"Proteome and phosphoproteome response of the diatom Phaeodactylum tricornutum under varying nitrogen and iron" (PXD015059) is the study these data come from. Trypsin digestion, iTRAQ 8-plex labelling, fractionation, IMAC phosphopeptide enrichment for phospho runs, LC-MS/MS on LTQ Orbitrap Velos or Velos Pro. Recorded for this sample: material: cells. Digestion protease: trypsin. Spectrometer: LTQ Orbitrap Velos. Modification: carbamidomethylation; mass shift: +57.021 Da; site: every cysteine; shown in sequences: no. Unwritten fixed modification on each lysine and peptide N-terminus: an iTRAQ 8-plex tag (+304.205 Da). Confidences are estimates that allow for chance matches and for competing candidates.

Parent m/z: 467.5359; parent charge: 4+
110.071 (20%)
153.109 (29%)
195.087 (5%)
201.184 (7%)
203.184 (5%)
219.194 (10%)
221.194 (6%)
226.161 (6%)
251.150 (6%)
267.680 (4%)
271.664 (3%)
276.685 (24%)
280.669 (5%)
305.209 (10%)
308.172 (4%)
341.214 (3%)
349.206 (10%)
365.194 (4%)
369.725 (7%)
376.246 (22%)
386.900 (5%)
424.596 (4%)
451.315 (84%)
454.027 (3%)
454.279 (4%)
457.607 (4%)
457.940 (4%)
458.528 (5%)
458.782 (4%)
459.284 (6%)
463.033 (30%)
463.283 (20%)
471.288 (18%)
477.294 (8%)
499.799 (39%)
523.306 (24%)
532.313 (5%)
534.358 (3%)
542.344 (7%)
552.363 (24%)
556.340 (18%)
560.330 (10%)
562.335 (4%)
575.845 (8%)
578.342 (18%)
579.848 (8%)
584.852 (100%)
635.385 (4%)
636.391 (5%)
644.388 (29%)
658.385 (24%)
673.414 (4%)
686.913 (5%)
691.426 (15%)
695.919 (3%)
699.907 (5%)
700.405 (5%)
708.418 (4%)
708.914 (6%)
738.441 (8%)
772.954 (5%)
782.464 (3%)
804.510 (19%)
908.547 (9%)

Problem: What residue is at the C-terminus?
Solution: Lysine, K.

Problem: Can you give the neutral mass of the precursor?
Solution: 1866.114 Da, calculated as (m/z − 1.00728) × 4.

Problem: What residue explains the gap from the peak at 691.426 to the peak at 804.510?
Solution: With a residue mass of 113.084, leucine or isoleucine (L/I) matches the gap of 113.084.

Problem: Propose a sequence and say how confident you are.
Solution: ATTILHGLGFTK
Reliability: almost certain, 99%

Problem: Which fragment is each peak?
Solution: 110.071 is imm(H) | 195.087 is internal HG | 226.161 is y(1) 2+ | 251.150 is internal LH | 267.680 is y(2)-H2O 2+ | 276.685 is y(2) 2+ | 305.209 is cleaved tag | 308.172 is internal LHG | 341.214 is y(3)-H2O 2+ | 365.194 is internal HGLG | 369.725 is y(4)-H2O 2+ | 376.246 is b(1) | 451.315 is y(1) | 459.284 is b(2)-H2O | 463.033 is parent-H2O 4+ | 463.283 is parent-NH3 4+ | 471.288 is b(6) 2+ | 477.294 is b(2) | 499.799 is b(7) 2+ | 523.306 is y(7)-H2O 2+ | 532.313 is y(7) 2+ | 534.358 is y(2)-H2O | 552.363 is y(2) | 556.340 is b(8) 2+ | 560.330 is b(3)-H2O | 575.845 is b(9)-H2O 2+ | 578.342 is b(3) | 579.848 is y(8)-H2O 2+ | 584.852 is b(9) 2+ | 636.391 is y(9)-H2O 2+ | 658.385 is b(10) 2+ | 673.414 is b(4)-H2O | 686.913 is y(10)-H2O 2+ | 691.426 is b(4) | 695.919 is y(10) 2+ | 699.907 is b(11)-H2O 2+ | 700.405 is b(11)-H2O 2+ M+1 | 708.914 is b(11) 2+ | 738.441 is y(4)-H2O | 804.510 is b(5) | 908.547 is y(6)-H2O

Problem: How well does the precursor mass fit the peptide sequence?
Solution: Calculation gives m/z 467.5370, hence an error of -2.3 ppm.